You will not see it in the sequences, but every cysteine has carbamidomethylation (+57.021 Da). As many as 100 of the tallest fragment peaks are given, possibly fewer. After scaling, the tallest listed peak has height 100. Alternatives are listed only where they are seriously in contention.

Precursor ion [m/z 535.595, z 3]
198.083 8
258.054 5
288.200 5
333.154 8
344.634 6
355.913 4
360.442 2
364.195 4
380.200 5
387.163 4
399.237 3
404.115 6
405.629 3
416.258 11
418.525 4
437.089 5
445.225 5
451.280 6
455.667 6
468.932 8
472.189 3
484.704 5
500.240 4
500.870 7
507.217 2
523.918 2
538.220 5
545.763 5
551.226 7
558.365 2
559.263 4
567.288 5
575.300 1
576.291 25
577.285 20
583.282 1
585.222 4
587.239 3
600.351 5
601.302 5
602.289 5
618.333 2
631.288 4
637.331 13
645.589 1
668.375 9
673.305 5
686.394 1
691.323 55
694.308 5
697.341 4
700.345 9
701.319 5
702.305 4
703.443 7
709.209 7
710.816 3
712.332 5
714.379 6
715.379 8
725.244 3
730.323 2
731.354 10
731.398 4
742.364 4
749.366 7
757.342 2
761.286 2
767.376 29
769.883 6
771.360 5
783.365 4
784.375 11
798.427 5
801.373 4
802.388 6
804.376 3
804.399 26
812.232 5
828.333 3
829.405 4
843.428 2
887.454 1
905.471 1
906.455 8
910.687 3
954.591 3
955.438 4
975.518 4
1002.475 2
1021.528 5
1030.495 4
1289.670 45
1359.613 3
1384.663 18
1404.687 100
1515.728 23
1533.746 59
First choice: AEDDRITLDCQLR
Match probability: 0.99
Close rivals: none in contention
Modified residues: only the fixed ones | Calculated mass: 1603.7624 Da | Matched intensity: 50% | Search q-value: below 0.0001 | Protein: CBS pair-family sensor histidine kinase/receiver domain protein (CCNA_03265, A0A0H3CCV4) | Residues: 280-292 | Organism: Caulobacter vibrioides | Precursor neutral mass: 1603.763 Da | Order taken from the database: D4-R5, I6-T7, L12-R13
Peaks accounted for: y2 = 288.200, y3 = 416.258, y4 = 576.291, y5 = 691.323, y6 = 804.399, y10 = 1289.670, y11 = 1404.687, y12 = 1533.746, y12^2 = 767.376, b5 = 587.239, b7 = 801.373, y3-NH3 = 399.237, y4-NH3 = 559.263, y5-H2O = 673.305, y7-H2O = 887.454, y12-H2O = 1515.728, b7-H2O = 783.365, internal DDR = 387.163

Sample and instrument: The biological material was derived from Caulobacter vibrioides NA1000. Conditions of this sample: strain: NA1000; material: whole cells. Peptides were produced with trypsin as the protease. The measurements were made on timsTOF Pro.